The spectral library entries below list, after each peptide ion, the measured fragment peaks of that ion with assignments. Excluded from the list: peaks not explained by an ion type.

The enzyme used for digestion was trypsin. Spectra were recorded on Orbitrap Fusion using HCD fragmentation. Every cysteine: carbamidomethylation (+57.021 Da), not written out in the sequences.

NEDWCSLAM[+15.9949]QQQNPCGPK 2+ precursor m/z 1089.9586
(216.096,14) = a2
(244.091,62) = b2
(244.164,21) = y2
(301.185,25) = y3
(359.117,65) = b3
(558.267,100) = y5
(672.309,26) = y6
(928.422,19) = y8
(1056.482,17) = y9
(1139.525,14) = y10-CH4SO
(1210.562,24) = y11-CH4SO
(1274.553,19) = y11
P(correct): 99%

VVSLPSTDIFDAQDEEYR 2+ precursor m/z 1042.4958
(157.097,6) = int PS-CO
(171.149,39) = a2
(173.128,14) = int SL-CO
(175.119,17) = y1
(185.092,8) = int PS
(187.108,6) = int VS
(199.144,42) = b2
(201.123,4) = int SL
(268.130,8) = int PST-H2O
(268.165,80) = b3-H2O
(282.180,7) = int VSL-H2O
(286.139,5) = int PST
(286.176,65) = b3
(300.192,6) = int VSL
(338.182,14) = y2
(371.265,9) = a4
(381.250,19) = b4-H2O
(399.259,6) = b4
(401.167,32) = int PSTD
(467.226,6) = y3
(514.252,12) = int PSTDI
(596.267,15) = y4
(711.295,8) = y5
(834.862,5) = y14-NH3(2+)
(839.354,9) = y6
(843.368,9) = y14(2+)
(910.390,33) = y7
(1025.417,25) = y8
(1172.484,36) = y9
(1285.570,19) = y10
(1400.599,13) = y11
(1501.646,8) = y12
(1588.676,11) = y13
(1589.676,13) = y13 iso1
(1667.718,7) = y14-H2O
(1685.730,86) = y14
(1686.733,100) = y14 iso1
P(correct): 99%

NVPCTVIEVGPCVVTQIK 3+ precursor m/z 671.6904
(186.122,100) = a2
(214.117,29) = b2
(260.195,20) = y2
(315.110,14) = int GPC
(359.136,18) = int PCT
(458.204,34) = int VPCT
(472.763,40) = y8(2+)
(489.300,28) = y4
(571.287,26) = int PCTVI
(588.368,31) = y5
(687.438,21) = y6
(700.329,21) = int PCTVIE
(847.469,13) = y7
(913.441,13) = b8
(944.517,41) = y8
(1001.538,47) = y9
P(correct): 99%

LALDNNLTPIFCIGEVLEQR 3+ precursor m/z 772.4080
(175.118,9) = y1
(183.148,12) = int PI-CO
(185.127,6) = b2
(201.122,6) = int LD-CO
(211.143,8) = int PI
(229.117,3) = int LD
(243.132,3) = int LE
(246.126,8) = int CI-CO
(274.120,4) = int CI
(300.153,6) = int ALD
(303.176,20) = y2
(308.104,10) = int FC
(358.210,6) = int PIF
(432.217,20) = y3
(518.240,6) = int PIFC
(545.301,29) = y4
(624.295,6) = b6-NH3
(641.321,6) = b6
(644.369,19) = y5
(737.378,5) = b7-NH3
(754.404,7) = b7
(830.431,100) = y7
(837.441,12) = b8-H2O
(838.431,14) = b8-NH3
(855.451,17) = b8
(943.514,28) = y8
(1048.562,4) = b10-NH3
(1065.585,11) = b10
(1103.543,18) = y9
(1212.652,5) = b11
(1250.611,11) = y10
(1460.742,4) = y12
P(correct): 99%

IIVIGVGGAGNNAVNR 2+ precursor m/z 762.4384
(175.119,26) = y1
(185.165,28) = int IV-CO
(199.181,45) = a2
(213.160,18) = int IV
(227.176,80) = b2
(270.182,20) = int VIG
(289.162,8) = y2
(326.244,44) = b3
(369.251,9) = int VIGV
(383.266,22) = int IVIG
(496.351,9) = b5
(744.377,26) = y7
(815.413,8) = y8
(872.436,27) = y9
(929.455,100) = y10
(1028.525,23) = y11
(1085.545,85) = y12
(1198.629,29) = y13
(1297.698,14) = y14
P(correct): 98%

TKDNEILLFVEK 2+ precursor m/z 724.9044
(129.102,100) = y1-H2O
(130.086,15) = y1-NH3
(147.112,34) = y1
(212.138,10) = b2-H2O
(230.149,23) = b2
(258.143,33) = y2-H2O
(276.154,24) = y2
(345.175,13) = b3
(359.118,9) = int DNE
(375.222,19) = y3
(472.201,9) = int DNEI
(522.290,25) = y4
(635.373,15) = y5
(674.380,9) = y11(2+)
(701.343,8) = b6
(748.457,18) = y6
(814.426,8) = b7
(861.539,14) = y7
(909.497,9) = b8-H2O
(927.507,11) = b8
(1074.581,9) = b9
(1104.623,9) = y9
(1219.650,30) = y10
P(correct): 99%